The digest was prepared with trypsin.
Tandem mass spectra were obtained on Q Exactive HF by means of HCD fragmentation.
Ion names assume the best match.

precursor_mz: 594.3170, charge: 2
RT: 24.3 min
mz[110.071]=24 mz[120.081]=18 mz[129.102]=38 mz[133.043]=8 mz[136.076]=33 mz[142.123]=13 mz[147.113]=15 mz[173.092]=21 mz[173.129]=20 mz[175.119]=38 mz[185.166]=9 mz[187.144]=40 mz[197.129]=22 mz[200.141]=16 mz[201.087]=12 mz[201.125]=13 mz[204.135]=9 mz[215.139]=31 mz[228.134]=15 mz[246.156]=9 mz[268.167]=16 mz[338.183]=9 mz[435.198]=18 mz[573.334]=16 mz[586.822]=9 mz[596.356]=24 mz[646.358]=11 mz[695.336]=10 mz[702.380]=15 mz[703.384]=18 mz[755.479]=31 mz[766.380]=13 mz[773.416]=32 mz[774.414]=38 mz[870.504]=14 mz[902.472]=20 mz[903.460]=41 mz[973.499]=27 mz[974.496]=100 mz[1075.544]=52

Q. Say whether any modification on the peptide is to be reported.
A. The answer is no.

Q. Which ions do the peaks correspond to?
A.
* 175.12 = y1
* 187.14 = a2
* 197.13 = b2-H2O
* 215.14 = b2
* 246.16 = y2
* 268.17 = b3-H2O
* 573.33 = y5
* 702.38 = y6
* 773.42 = y7
* 973.50 = y9

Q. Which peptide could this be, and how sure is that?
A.
- ITAEAEDLVAR [very high]

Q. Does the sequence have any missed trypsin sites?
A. Missed sites: 0.

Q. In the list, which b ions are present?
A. b2.

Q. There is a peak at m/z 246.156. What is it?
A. The identity of the m/z 246.156 peak is y2: the last 2 residues (AR), charge 1+.

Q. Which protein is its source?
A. Proteasome activator complex subunit 3 (psme3, A0A2U9CN74), residues 22 to 32.